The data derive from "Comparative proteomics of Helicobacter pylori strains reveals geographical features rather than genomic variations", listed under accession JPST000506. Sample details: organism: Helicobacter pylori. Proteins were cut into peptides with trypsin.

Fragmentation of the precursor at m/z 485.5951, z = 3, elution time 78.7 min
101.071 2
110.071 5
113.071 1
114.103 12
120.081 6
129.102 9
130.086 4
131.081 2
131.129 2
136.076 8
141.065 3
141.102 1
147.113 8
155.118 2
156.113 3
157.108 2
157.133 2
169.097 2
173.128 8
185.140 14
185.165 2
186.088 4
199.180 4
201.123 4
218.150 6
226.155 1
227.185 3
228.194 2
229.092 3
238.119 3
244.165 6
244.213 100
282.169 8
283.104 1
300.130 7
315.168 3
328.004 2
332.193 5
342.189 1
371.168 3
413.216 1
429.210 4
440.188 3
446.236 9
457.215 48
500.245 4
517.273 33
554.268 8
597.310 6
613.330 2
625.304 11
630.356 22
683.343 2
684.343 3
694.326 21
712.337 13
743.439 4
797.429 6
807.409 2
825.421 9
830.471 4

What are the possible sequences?
1. RQGDPASLIANNAK [99%]

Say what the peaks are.
y1+ at 147.113, y2+ at 218.150, y3+ at 332.193, y4+ at 446.236, y5+ at 517.273, y6+ at 630.356, y7+ at 743.439, y8+ at 830.471, b3+ at 342.189, b4+ at 457.215, b5+ at 554.268, b6+ at 625.304, b7+ at 712.337, b8+ at 825.421, b8++ at 413.216, y1-H2O+ at 129.102, y1-NH3+ at 130.086, y2-NH3+ at 201.123, y3-NH3+ at 315.168, y4-NH3+ at 429.210, y5-NH3+ at 500.245, y6-NH3+ at 613.330, b4-NH3+ at 440.188, b7-H2O+ at 694.326, b8-H2O+ at 807.409, a6+ at 597.310, a7+ at 684.343, a8+ at 797.429, PA-CO internal at 141.102, PA internal at 169.097, QG internal at 186.088, NN internal at 229.092, ANN internal at 300.130, ANNA internal at 371.168, immonium Q at 101.071